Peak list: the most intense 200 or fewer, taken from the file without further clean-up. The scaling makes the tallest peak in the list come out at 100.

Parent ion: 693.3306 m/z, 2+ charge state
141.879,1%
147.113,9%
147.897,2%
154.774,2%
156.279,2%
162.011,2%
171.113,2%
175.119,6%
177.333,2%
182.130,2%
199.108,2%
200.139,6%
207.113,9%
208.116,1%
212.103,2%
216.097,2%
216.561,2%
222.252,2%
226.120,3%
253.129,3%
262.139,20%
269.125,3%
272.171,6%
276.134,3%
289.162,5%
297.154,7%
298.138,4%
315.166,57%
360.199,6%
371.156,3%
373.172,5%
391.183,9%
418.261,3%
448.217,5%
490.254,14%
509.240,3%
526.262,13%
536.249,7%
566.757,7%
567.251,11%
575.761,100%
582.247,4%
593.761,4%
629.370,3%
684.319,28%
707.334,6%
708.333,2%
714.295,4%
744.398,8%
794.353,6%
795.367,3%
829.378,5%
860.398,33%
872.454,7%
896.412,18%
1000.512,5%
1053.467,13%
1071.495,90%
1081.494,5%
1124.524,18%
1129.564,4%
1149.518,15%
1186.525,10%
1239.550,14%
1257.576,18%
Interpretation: KADPNPASDVEDK, 0.99
Calculated monoisotopic mass: 1384.6470 Da
Precursor mass error: -0.3 ppm
Matched intensity: 56%
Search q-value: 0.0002
Observed mass: 1384.647 Da
Identified fragments:
147.113 y1 +K
262.139 y2 +D
391.183 y3 +E
490.254 y4 +V
860.398 y8
1071.495 y10 +PN
536.249 y10^2
1186.525 y11 +D
593.761 y11^2
200.139 b2 +KA
315.166 b3 +D
526.262 b5 +PN
896.412 b9
1124.524 b11 +VE
1239.550 b12 +D
373.172 y3-H2O
182.130 b2-H2O
297.154 b3-H2O
298.138 b3-NH3
509.240 b5-NH3
684.319 precursor-H2O^2
212.103 internal-PN
371.156 internal-PASD
Apparently also in the isolation window: VASEQQGEVVGQR [z=2] - b2 171.113, y1 175.119, y3 360.199, y7 744.398, y8 872.454, y9 1000.512, y10 1129.564

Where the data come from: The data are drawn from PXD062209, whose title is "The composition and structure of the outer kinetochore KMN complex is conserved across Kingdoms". The sample under study is from Arabidopsis thaliana. For digestion, trypsin was used. The measurements were made on Q Exactive.